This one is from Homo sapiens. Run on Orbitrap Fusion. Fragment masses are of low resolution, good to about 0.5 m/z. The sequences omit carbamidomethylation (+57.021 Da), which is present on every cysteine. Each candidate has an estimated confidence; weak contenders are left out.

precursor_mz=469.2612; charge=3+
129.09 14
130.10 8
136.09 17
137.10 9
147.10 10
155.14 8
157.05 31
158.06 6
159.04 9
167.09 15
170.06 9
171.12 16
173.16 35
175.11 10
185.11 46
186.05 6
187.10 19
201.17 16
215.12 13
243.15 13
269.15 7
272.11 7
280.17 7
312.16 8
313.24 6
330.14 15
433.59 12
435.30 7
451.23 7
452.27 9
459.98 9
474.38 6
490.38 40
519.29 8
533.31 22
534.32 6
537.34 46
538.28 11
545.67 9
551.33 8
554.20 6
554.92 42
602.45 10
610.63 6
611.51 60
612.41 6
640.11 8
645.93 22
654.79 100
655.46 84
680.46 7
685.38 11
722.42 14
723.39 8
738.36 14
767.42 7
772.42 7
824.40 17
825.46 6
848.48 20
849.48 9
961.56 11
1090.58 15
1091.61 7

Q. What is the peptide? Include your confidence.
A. PSIEIYR[Label:13C(6)15N(4)]PPASR[Label:13C(6)15N(4)] (confidence 99%)

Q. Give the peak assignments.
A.
| m/z | ion |
|---|---|
| 272.11 | y2 |
| 537.34 | y5 |
| 269.15 | y5^2+ |
| 433.59 | y7^2+ |
| 490.38 | y8^2+ |
| 554.92 | y9^2+ |
| 654.79 | y11^2+ |
| 435.30 | b7^2+ |
| 519.29 | y5-H2O |
| 848.48 | y7-H2O |
| 645.93 | y11-H2O^2+ |
| 280.17 | b3-H2O |
| 157.05 | a2 |
| 167.09 | b2-H2O or y1-H2O |
| 185.11 | y1 or b2 |
| 602.45 | b11-H2O^2+ or y10-H2O^2+ |
| 611.51 | y10^2+ or b11^2+ |
| 685.38 | b6-H2O or y6-H2O |
| 136.09 | Y immonium |
| 538.28 | y5 M+1 |
| 849.48 | y7-H2O M+1 |